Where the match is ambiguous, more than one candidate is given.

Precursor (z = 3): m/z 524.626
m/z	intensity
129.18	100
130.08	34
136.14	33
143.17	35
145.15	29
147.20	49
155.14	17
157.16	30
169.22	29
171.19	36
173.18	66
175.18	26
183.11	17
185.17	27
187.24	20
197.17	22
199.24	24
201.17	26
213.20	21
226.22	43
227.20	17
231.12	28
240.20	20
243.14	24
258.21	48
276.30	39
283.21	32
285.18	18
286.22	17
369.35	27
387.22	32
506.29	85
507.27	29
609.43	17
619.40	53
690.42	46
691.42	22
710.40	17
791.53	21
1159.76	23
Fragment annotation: 147.20 = y1 | 276.30 = y2 | 506.29 = y4 | 619.40 = y5 | 690.42 = y6 | 791.53 = y7 | 1159.76 = y11 | 171.19 = b2 | 285.18 = b3 | 609.43 = b6 | 710.40 = b7 | 129.18 = y1-18 | 258.21 = y2-18 | 143.17 = a2 | 387.22 = y3-18 or y7-18^2 | 507.27 = y4+i | 691.42 = y6+i
Sequence: IGNKPVTATAITEEK
Chance of being right: 0.99
Lower-ranked matches: none in contention
PTMs: none; Formula: C68H118N18O24; Calculated mass: 1570.8566 Da; Explained intensity: 52%; Backbone bonds with an ion: 11 of 14; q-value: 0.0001; Organism: Apis mellifera

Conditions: The sample comes from Apis mellifera. For digestion, trypsin was used. Run on Orbitrap Exploris 240, fragmented with HCD. Fragment m/z values are accurate only to about 0.5.